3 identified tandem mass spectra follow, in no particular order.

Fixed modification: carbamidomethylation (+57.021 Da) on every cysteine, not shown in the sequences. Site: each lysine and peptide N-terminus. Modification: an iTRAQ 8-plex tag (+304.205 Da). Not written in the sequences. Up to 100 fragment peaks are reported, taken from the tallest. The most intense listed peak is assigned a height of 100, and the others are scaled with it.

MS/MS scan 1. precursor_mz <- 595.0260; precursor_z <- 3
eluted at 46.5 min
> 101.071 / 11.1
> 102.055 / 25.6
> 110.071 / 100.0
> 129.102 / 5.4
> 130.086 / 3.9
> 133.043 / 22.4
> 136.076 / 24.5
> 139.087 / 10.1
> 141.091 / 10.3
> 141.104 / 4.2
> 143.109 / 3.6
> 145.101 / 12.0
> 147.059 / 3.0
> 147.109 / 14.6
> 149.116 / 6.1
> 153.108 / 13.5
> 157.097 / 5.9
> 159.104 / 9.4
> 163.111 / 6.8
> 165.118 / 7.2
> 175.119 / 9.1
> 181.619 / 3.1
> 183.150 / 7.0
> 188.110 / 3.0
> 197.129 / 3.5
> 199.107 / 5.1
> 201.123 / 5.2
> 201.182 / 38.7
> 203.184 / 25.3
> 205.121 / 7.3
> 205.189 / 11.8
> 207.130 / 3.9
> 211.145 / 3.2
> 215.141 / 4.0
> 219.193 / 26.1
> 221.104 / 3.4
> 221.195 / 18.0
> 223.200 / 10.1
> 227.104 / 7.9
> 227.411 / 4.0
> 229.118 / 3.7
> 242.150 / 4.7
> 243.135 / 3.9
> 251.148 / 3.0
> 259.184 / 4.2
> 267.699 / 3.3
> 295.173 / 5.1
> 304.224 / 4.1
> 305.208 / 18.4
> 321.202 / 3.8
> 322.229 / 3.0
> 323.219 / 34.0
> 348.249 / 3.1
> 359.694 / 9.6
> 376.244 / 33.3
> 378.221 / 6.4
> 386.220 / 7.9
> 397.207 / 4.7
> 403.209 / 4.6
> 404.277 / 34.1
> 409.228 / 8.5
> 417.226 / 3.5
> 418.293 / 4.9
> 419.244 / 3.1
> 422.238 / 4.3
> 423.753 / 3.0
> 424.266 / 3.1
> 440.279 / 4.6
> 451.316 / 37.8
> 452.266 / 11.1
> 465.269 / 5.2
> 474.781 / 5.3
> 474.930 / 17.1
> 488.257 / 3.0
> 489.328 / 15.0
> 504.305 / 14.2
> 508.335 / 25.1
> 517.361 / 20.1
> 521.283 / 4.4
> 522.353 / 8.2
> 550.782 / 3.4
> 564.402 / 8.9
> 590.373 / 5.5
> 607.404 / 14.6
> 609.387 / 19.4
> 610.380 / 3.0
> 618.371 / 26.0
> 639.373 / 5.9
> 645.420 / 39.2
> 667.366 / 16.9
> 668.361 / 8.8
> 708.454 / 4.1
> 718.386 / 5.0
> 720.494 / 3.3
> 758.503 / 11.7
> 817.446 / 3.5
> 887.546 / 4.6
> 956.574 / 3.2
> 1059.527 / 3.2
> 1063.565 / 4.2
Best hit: VLQLESTVSAK, probability 99%
Error: -8.4 ppm; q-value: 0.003; Source protein: A-kinase anchoring protein 9 (AKAP9, A0A452EPF4)
Ions assigned: [(451.316, "y1"), (522.353, "y2"), (609.387, "y3"), (708.454, "y4"), (404.277, "b1"), (517.361, "b2"), (645.420, "b3"), (758.503, "b4"), (887.546, "b5"), (956.574, "b6-H2O"), (101.071, "immonium Q"), (102.055, "immonium E")]

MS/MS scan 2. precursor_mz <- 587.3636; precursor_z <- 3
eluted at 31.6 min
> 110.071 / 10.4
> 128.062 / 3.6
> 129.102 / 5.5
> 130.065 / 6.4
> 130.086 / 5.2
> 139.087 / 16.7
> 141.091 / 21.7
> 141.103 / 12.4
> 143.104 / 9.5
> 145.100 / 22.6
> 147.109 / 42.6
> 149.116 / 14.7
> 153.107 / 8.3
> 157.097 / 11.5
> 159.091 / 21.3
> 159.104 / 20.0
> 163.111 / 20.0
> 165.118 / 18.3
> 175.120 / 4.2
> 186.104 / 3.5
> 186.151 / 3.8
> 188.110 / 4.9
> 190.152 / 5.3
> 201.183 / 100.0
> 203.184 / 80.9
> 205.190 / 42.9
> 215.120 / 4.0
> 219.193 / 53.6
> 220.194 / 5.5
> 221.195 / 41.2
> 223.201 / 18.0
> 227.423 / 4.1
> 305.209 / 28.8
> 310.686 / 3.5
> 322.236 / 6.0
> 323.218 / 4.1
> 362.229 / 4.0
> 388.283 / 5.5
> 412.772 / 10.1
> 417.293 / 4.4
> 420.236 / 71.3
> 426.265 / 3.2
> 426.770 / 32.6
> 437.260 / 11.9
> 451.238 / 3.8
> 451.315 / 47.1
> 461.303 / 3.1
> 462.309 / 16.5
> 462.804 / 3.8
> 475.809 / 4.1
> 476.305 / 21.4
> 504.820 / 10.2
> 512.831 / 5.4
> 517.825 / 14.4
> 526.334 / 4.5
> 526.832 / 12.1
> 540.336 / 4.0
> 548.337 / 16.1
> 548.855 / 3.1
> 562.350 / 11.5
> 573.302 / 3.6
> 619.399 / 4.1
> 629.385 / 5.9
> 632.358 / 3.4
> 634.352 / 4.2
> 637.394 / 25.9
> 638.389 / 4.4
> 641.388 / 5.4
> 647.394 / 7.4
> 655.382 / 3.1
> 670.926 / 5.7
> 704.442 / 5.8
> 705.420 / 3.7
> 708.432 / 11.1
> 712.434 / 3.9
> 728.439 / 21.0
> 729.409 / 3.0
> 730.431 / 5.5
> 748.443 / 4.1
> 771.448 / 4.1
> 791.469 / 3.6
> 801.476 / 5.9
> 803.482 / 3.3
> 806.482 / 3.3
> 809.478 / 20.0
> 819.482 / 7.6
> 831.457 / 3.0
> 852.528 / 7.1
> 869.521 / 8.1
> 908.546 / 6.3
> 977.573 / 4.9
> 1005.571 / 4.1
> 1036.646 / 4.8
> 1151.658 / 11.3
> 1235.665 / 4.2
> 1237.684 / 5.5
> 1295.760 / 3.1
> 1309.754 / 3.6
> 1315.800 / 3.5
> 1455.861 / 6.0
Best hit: DKVTAWK, probability 85%
Error: -4.0 ppm
Ions assigned: [(451.315, "y1"), (637.394, "y2"), (708.432, "y3"), (809.478, "y4"), (908.546, "y5"), (670.926, "y6++"), (420.236, "b1"), (852.528, "b2"), (426.770, "b2++"), (476.305, "b3++"), (526.832, "b4++"), (562.350, "b5++"), (1309.754, "b6"), (655.382, "b6++"), (310.686, "y2-NH3++"), (791.469, "y4-H2O"), (517.825, "b4-H2O++"), (159.091, "immonium W"), (305.209, "cleaved tag")]

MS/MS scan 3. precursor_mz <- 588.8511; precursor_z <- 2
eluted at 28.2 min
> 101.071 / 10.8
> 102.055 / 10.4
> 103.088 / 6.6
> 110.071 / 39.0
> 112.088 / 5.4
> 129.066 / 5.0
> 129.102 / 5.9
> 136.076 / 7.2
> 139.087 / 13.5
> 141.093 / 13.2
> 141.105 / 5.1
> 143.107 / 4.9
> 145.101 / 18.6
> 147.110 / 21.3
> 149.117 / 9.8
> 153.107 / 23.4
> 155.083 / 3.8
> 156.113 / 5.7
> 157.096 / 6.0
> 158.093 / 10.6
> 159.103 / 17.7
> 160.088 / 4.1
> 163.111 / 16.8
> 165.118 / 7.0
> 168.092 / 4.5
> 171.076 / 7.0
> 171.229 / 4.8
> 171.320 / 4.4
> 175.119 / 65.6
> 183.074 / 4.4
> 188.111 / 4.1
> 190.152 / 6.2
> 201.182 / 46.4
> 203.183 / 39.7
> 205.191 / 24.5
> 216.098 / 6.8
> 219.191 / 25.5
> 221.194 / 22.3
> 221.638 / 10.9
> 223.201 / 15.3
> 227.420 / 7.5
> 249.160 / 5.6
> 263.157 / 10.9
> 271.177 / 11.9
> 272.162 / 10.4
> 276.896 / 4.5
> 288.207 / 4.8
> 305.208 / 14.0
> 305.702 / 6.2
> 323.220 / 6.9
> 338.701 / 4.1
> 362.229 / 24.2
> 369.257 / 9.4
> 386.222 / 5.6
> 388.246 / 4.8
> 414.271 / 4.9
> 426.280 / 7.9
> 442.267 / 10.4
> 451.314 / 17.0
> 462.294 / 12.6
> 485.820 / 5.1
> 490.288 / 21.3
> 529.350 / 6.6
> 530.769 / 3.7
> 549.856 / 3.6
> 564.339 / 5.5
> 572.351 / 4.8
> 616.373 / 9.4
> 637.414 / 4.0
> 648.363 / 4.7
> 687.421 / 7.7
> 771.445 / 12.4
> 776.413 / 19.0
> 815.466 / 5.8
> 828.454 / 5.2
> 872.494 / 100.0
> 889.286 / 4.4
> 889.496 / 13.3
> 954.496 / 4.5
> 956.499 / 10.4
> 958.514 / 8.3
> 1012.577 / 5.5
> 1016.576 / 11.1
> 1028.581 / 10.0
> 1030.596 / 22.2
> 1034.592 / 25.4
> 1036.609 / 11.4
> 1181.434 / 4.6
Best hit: GQASAGLIR, probability 99%
Error: -4.5 ppm; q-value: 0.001; Source protein: A-kinase anchoring protein 9 (AKAP9, A0A452EPF4)
Ions assigned: [(175.119, "y1"), (288.207, "y2"), (529.350, "y5"), (616.373, "y6"), (687.421, "y7"), (815.466, "y8"), (362.229, "b1"), (490.288, "b2"), (648.363, "b4"), (776.413, "b6"), (889.496, "b7"), (158.093, "y1-NH3"), (271.177, "y2-NH3"), (872.494, "b7-NH3"), (462.294, "a2"), (216.098, "int. SAG"), (101.071, "immonium Q"), (112.088, "immonium R-NH3"), (305.208, "cleaved tag")]

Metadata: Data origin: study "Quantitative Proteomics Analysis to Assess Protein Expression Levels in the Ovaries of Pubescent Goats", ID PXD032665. The sample was prepared from Capra hircus. Experimental condition: strain: Anhui white goat; material: ovary; itraq mix: prepubertal and pubertal ovaries. Digest: trypsin. Analysis was carried out on Q Exactive HF.